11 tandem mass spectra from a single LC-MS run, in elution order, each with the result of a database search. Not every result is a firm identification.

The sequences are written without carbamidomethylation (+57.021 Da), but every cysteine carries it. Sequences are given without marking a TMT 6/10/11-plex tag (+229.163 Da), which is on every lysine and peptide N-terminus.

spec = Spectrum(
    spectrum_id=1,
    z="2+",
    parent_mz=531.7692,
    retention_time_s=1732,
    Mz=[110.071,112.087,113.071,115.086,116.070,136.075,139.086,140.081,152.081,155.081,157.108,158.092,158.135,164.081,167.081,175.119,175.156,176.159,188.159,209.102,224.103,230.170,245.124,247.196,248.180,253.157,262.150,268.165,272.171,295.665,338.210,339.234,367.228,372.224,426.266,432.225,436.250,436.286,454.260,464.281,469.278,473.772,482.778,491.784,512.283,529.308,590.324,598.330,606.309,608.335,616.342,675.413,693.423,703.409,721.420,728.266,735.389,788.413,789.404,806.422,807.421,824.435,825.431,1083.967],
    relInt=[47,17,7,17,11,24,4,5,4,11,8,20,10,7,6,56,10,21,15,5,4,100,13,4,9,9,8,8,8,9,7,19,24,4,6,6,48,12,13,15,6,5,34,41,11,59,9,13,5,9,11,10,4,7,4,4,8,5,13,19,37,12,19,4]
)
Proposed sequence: HS(ph)PGLSR - near certain, 99%
Calculated mass: 1061.5222 Da; Bond coverage: 4 of 6; Organism: Homo sapiens; Precursor neutral mass: 1061.524 Da; Order not fixed by the main ion series: P3-L5
Peak labels: y1 (175.12) | y2 (262.15) | y5 (529.31) | b1 (367.23) | y1-H2O (157.11) | y1-NH3 (158.09) | y2-NH3 (245.12) | y5-NH3 (512.28) | y6-H3PO4 (598.33) | b2-H3PO4 (436.25) | b4-H3PO4 (590.32) | b4-H3PO4^2 (295.67) | b5-H3PO4 (703.41) | a1 (339.23) | precursor-H3PO4^2 (482.78) | int PGL (268.17) | immonium H (110.07) | immonium R-NH3 (112.09) | intact tag (230.17)

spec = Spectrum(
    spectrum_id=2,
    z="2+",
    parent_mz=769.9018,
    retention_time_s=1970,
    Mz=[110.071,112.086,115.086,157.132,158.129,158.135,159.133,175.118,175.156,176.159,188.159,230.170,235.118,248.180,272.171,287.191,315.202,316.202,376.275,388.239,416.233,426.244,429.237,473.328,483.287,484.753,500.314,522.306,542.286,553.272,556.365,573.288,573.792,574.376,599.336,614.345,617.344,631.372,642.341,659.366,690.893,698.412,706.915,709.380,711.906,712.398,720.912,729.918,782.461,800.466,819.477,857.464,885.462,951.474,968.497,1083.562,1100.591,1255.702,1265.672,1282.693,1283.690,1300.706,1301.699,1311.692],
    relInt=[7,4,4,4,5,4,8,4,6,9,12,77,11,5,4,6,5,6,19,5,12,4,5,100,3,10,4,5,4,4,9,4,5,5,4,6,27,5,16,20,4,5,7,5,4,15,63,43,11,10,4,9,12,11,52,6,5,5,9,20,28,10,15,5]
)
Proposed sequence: GESRPET(ph)PK - near certain, 99%
Calculated mass: 1537.7907 Da; Bond coverage: 6 of 8; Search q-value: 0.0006; Organism: Homo sapiens; Precursor neutral mass: 1537.789 Da; Order not fixed by the main ion series: S3-R4, P5-E6
Peak labels: y1 (376.28) | y2 (473.33) | b1 (287.19) | b2 (416.23) | b4 (659.37) | b6 (885.46) | y3-H3PO4 (556.37) | y5-H3PO4 (782.46) | b4-NH3 (642.34) | b7-H3PO4 (968.50) | b7-H3PO4^2 (484.75) | a2 (388.24) | a4 (631.37) | a6 (857.46) | precursor-H3PO4^2 (720.91) | immonium R-NH3 (112.09) | intact tag (230.17)

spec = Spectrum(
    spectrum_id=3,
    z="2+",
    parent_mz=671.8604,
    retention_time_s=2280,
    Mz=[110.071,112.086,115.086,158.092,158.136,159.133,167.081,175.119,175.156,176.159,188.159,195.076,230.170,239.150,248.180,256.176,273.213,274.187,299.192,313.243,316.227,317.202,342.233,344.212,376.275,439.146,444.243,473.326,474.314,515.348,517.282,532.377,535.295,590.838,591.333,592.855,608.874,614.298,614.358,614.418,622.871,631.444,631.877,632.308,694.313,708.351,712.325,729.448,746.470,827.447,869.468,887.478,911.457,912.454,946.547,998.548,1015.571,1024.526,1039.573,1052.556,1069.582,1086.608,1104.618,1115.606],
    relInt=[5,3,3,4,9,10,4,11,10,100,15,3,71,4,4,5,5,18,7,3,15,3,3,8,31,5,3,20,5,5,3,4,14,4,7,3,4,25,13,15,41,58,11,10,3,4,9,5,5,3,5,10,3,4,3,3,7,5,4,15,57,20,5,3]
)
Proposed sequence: S(ph)EGEKVR - near certain, 98%
Calculated mass: 1341.7059 Da; Bond coverage: 4 of 6; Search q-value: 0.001; Precursor neutral mass: 1341.706 Da; Order not fixed by the main ion series: E2-E4
Peak labels: y1 (175.12) | y2 (274.19) | y3 (631.44) | y6 (946.55) | y1-NH3 (158.09) | y2-H2O (256.18) | y3-NH3 (614.42) | b4-H3PO4 (614.30) | precursor-H3PO4^2 (622.87) | immonium R-NH3 (112.09) | intact tag (230.17)

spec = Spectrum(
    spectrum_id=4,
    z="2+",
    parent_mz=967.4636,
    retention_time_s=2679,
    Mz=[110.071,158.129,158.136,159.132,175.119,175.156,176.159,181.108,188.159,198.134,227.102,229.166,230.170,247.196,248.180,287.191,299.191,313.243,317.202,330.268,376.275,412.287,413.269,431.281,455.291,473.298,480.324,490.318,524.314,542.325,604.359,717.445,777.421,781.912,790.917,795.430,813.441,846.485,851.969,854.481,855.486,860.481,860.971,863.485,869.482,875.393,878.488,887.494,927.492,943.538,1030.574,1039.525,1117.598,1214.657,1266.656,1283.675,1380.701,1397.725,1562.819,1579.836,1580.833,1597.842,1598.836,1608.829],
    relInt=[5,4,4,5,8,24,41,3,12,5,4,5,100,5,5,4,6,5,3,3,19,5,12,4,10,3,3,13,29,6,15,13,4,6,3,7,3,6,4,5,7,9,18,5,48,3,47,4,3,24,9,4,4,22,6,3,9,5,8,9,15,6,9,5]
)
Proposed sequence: S(ph)RS(ph)PSSPELNNK - very likely, 85% / SRS(ph)PS(ph)SPELNNK - long shot, 5% / S(ph)RSPS(ph)SPELNNK - long shot, 5%
Calculated mass: 1932.9113 Da; Bond coverage: 9 of 11; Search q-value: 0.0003; Organism: Homo sapiens; Precursor neutral mass: 1932.913 Da; Order not fixed by the main ion series: S1-S3
Peak labels under the best match: y1 (376.28) | y2 (490.32) | y3 (604.36) | y4 (717.45) | y5 (846.49) | y6 (943.54) | y7 (1030.57) | y8 (1117.60) | y9 (1214.66) | y10-H3PO4 (1283.68) | b2-H3PO4 (455.29) | intact tag (230.17)

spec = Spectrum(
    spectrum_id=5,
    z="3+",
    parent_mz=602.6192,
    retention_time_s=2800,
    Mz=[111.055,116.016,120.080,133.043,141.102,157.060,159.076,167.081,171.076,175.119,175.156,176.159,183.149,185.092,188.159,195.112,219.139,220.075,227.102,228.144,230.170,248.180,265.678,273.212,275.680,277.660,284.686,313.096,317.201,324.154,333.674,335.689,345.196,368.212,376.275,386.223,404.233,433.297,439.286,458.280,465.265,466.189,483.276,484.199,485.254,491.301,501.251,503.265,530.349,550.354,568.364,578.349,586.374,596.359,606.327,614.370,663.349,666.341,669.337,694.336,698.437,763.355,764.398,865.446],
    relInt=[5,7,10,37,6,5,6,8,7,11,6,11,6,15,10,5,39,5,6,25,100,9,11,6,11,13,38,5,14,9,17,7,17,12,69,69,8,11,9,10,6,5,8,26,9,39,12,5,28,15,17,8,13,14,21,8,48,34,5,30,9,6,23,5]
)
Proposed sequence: SS(ph)PICSTTGDDK - near certain, 98%
Calculated mass: 1804.8320 Da; Bond coverage: 9 of 11; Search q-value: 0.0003; Organism: Homo sapiens; Precursor neutral mass: 1804.836 Da; Order not fixed by the main ion series: P3-I4, C5-S6
Peak labels: y1 (376.28) | y2 (491.30) | y3 (606.33) | y4 (663.35) | y5 (764.40) | y6 (865.45) | b1 (317.20) | b2 (484.20) | b4 (694.34) | b2-H3PO4 (386.22) | b2-H2O (466.19) | b3-H3PO4 (483.28) | b4-H3PO4 (596.36) | a4 (666.34) | immonium C(cam) (133.04) | intact tag (230.17)

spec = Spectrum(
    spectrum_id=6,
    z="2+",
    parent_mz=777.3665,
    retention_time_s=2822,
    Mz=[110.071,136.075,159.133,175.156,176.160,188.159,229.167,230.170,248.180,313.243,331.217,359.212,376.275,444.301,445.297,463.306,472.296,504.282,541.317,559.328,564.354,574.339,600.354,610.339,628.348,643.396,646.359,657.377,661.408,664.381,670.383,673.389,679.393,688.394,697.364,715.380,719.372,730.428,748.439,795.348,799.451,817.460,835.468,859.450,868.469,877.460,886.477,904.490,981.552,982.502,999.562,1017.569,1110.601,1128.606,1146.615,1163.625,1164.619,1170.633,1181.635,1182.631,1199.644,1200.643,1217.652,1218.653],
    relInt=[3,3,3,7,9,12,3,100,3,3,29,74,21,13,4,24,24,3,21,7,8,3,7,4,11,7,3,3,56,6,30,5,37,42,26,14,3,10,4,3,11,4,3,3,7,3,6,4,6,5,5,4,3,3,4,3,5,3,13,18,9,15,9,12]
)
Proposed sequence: EIS(ph)SS(ph)PTSK - toss-up, 50% / EISS(ph)S(ph)PTSK - toss-up, 45%
Organism: Homo sapiens; Precursor neutral mass: 1552.718 Da
Peak labels under the best match: y1 (376.28) | y2 (463.31) | y3 (564.35) | y4 (661.41) | b1 (359.21) | b2 (472.30) | y2-H2O (445.30) | y4-H2O (643.40) | y5-H3PO4 (730.43) | y6-H3PO4 (817.46) | b3-H3PO4 (541.32) | b4-H3PO4 (628.35) | b5-H3PO4 (795.35) | a1 (331.22) | a2 (444.30) | intact tag (230.17)

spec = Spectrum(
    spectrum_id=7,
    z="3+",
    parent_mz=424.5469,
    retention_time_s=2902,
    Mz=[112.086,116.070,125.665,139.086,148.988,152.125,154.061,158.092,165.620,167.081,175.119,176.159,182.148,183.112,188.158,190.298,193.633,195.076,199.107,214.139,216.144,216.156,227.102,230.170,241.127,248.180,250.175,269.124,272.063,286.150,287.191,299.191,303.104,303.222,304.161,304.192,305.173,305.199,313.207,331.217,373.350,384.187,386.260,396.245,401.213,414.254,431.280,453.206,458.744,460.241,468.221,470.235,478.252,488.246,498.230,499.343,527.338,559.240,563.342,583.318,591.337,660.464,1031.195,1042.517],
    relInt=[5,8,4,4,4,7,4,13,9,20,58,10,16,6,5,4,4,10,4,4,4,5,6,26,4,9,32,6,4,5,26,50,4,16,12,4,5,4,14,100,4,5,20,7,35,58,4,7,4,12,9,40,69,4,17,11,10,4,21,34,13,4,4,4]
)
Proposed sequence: TM(ox)IIS(ph)PER - near certain, 99%
Calculated mass: 1270.6195 Da; Bond coverage: 6 of 7; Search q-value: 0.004; Organism: Homo sapiens; Precursor neutral mass: 1270.619 Da; Order not fixed by the main ion series: I4-S5
Peak labels: y1 (175.12) | y2 (304.16) | y3 (401.21) | b1 (331.22) | b2 (478.25) | b3 (591.34) | y1-NH3 (158.09) | y2-H2O (286.15) | y3-NH3 (384.19) | y4-H3PO4 (470.24) | y5-H3PO4 (583.32) | b2-CH4SO (414.25) | b2-H2O (460.24) | b3-CH4SO (527.34) | a1 (303.22) | a3 (563.34) | int PE-CO (199.11) | int PE (227.10) | immonium R-NH3 (112.09) | intact tag (230.17)

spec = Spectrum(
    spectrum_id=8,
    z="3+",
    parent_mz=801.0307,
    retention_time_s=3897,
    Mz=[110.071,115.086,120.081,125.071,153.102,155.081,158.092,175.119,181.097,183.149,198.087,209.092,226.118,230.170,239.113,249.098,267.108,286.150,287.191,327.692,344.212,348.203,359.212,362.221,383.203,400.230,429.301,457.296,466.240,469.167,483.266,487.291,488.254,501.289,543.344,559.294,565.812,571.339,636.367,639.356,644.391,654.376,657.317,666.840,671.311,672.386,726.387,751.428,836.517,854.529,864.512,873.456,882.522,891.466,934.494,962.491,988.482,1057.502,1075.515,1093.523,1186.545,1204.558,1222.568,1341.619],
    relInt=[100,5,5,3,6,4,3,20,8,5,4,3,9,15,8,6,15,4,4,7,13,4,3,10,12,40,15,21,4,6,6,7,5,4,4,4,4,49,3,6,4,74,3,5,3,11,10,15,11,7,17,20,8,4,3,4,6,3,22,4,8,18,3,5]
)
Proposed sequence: GGLNT(ph)PLHESDFSGVT(ph)PQR - near certain, 98%
Calculated mass: 2400.0715 Da; Bond coverage: 7 of 18; Organism: Homo sapiens; Precursor neutral mass: 2400.070 Da; Order not fixed by the main ion series: T5-L7, H8-T16, P17-Q18
Peak labels: y1 (175.12) | y3 (400.23) | b1 (287.19) | b2 (344.21) | b3 (457.30) | b4 (571.34) | b7 (962.49) | y1-NH3 (158.09) | y2-NH3 (286.15) | y3-NH3 (383.20) | y4-H3PO4 (483.27) | y6-H3PO4 (639.36) | y7-H3PO4 (726.39) | y8-H3PO4 (873.46) | y9-H3PO4 (988.48) | y10-H3PO4 (1075.52) | y11-H3PO4 (1204.56) | y12-H3PO4 (1341.62) | y12-H3PO4^2 (671.31) | b5-H3PO4 (654.38) | b6-H3PO4 (751.43) | b7-H3PO4 (864.51) | b8-H3PO4^2 (501.29) | b9-H3PO4^2 (565.81) | b11-H3PO4^2 (666.84) | a3 (429.30) | a4 (543.34) | a7 (934.49) | int PQ (226.12) | int HE-CO (239.11) | int HE-H2O (249.10) | int HE (267.11) | int PLH (348.20) | int HESD (469.17) | immonium H (110.07) | immonium F (120.08) | intact tag (230.17)

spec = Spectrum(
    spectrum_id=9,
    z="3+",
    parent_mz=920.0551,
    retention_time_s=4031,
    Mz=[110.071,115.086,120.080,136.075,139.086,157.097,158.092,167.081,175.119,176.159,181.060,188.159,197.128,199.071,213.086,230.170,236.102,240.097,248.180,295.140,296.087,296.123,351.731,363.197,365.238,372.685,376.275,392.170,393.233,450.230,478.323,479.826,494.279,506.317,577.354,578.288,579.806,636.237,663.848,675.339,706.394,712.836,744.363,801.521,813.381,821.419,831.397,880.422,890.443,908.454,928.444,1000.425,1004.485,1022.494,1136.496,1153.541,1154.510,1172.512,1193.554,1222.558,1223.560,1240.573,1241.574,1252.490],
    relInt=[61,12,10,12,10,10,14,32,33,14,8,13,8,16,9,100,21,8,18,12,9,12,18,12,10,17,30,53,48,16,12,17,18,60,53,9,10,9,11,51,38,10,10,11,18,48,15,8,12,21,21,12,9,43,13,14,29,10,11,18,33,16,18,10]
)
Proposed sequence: YLAEDSNMSVPS(ph)EPSS(ph)PQSSTR - toss-up, 50% / YLAEDSNMS(ph)VPSEPSS(ph)PQSSTR - toss-up, 45%
Organism: Homo sapiens; Precursor neutral mass: 2757.143 Da
Peak labels under the best match: y1 (175.12) | y3 (363.20) | y4 (450.23) | y5 (578.29) | y6 (675.34) | b1 (393.23) | b2 (506.32) | b3 (577.35) | b4 (706.39) | b5 (821.42) | b6 (908.45) | b7 (1022.49) | b8 (1153.54) | b9 (1240.57) | y1-NH3 (158.09) | y7-H3PO4 (744.36) | y7-H3PO4^2 (372.69) | y8-H3PO4 (831.40) | y9-H3PO4 (928.44) | b6-H2O (890.44) | b7-H2O (1004.49) | b9-H2O (1222.56) | a1 (365.24) | a2 (478.32) | int VP (197.13) | immonium Y (136.08) | intact tag (230.17) | b9+i (1241.57)

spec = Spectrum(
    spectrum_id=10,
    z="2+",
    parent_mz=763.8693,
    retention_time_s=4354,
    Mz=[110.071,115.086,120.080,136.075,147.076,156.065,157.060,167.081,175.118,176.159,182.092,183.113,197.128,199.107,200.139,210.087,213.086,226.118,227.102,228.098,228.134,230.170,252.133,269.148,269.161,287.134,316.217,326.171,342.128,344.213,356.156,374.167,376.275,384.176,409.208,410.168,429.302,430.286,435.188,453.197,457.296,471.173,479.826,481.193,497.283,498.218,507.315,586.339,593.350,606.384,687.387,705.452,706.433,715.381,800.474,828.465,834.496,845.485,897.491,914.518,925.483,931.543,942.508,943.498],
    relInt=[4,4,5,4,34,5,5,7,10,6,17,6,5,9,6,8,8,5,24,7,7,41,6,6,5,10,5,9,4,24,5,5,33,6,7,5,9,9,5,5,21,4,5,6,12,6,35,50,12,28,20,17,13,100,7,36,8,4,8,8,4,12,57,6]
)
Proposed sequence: NLEELNIS(ph)SAQ - likely, 65% / NLEELNISS(ph)AQ - long shot, 30%
Organism: Homo sapiens; Precursor neutral mass: 1525.724 Da
Peak labels under the best match: y1 (147.08) | b1 (344.21) | b2 (457.30) | b3 (586.34) | b4 (715.38) | b5 (828.47) | b6 (942.51) | y3-H2O (287.13) | y4-H3PO4 (374.17) | b6-NH3 (925.48) | a1 (316.22) | a2 (429.30) | a4 (687.39) | a5 (800.47) | a6 (914.52) | int LN-CO (200.14) | int LN (228.13) | intact tag (230.17)

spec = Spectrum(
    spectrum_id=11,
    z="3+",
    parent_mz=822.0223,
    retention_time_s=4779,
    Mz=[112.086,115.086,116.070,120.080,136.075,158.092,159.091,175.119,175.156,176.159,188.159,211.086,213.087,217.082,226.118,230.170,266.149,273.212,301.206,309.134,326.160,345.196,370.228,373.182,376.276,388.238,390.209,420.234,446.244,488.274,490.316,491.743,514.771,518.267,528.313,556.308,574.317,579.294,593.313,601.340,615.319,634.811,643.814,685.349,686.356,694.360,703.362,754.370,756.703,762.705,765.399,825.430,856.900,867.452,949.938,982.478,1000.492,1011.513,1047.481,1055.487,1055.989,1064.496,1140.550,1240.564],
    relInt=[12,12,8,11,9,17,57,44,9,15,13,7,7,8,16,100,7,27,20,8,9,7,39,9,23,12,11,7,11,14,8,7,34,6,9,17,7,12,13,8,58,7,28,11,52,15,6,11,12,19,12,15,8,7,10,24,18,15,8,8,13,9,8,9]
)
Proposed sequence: AS(ph)WES(ph)LDEEWRAPQAGSR - near certain, 99%
Calculated mass: 2463.0460 Da; Bond coverage: 9 of 17; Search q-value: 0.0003; Organism: Homo sapiens; Precursor neutral mass: 2463.045 Da; Order not fixed by the main ion series: S2-D7, W10-R11, A15-S17
Peak labels: y1 (175.12) | y4 (390.21) | y5 (518.27) | y6 (615.32) | y7 (686.36) | y9^2 (514.77) | y10^2 (579.29) | y11^2 (643.81) | b1 (301.21) | y1-NH3 (158.09) | y4-NH3 (373.18) | y8-NH3 (825.43) | y9-NH3 (1011.51) | y10-NH3 (1140.55) | y11-H2O^2 (634.81) | y15-H3PO4^2 (856.90) | y16-H3PO4^2 (949.94) | b2-H3PO4 (370.23) | b3-H3PO4 (556.31) | b4-H3PO4 (685.35) | a1 (273.21) | int PQ (226.12) | immonium R-NH3 (112.09) | immonium W (159.09) | intact tag (230.17)

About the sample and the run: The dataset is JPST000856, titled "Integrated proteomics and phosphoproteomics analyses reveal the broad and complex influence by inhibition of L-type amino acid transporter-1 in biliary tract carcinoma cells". Sample from Homo sapiens. Sample details: strain: KKU-100; material: biliary tract cancer cells; extract: IMAC phosphopeptide enrichment. The peptides come from proteins digested with trypsin. The spectra were recorded on Q Exactive.